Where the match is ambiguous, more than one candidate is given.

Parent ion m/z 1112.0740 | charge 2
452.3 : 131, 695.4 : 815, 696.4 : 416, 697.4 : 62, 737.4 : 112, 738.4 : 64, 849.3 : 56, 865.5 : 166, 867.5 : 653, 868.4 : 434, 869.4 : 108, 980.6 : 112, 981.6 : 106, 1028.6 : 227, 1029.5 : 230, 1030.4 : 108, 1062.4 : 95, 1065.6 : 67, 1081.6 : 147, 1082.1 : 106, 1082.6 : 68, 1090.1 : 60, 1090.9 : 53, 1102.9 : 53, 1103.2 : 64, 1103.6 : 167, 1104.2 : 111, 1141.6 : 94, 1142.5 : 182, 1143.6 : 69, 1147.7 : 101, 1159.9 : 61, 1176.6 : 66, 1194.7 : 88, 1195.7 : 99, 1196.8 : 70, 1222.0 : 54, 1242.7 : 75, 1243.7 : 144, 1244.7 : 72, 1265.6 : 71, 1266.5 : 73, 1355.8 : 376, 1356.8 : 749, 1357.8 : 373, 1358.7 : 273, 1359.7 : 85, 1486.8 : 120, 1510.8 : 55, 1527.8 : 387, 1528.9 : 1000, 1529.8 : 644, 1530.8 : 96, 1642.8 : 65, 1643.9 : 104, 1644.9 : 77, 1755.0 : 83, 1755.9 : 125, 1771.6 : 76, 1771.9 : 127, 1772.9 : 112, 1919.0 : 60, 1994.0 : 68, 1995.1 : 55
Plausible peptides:
1) [+304.2071]-FQDGDLTLYQ[+0.9840]SNTFLR (45%)
2) [+304.2071]-FQ[+0.9840]DGDLTLYQSNTFLR (15%)
Positional isomers that this scan does not fully resolve.
Measured neutral mass: 2222.133 Da
Peaks accounted for for the leading candidate: 1528.9 [y13]; 695.4 [b3]; 1356.8 [y11]; 867.5 [b5]; 1529.8 [y13 13C]; 868.4 [b5 13C]; 696.4 [b3 13C]; 1357.8 [y11 13C]; 1029.5 [y8]; 1142.5 [y9]; 1081.6 [b7]; 1243.7 [y10]; 452.3 [b1]; 1771.9 [y15]; 1486.8 [b10]; 1772.9 [y15 13C]; 980.6 [b6]; 737.4 [y6]; 1030.4 [y8 13C]; 1643.9 [y14]; 1194.7 [b8]; 1644.9 [y14 13C]; 1244.7 [y10 13C]; 1143.6 [y9 13C]; 1176.6 [b8-H2O]; 1103.2 [prec-H2O^2]; 738.4 [y6 13C]; 1919.0 [b14-NH3]; 1510.8 [y13-H2O]

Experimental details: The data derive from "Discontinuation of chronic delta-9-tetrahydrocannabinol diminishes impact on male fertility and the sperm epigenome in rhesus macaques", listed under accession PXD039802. This one is from Macaca mulatta. Adult male rhesus macaques consumed daily THC edibles with stepwise dose increases, then stopped THC; each animal served as its own control. Seminal fluid was sampled before THC, at moderate and heavy THC doses, and after discontinuation, and compared by TMT quantitative proteomics. The sample: run type: fraction series; material: seminal fluid; mixed conditions: pre-THC, moderate THC, heavy THC and post-discontinuation samples plus pooled reference. Proteins were subjected to digestion with trypsin. The instrument was Orbitrap Fusion. Expect fragment mass errors of up to 0.5 m/z.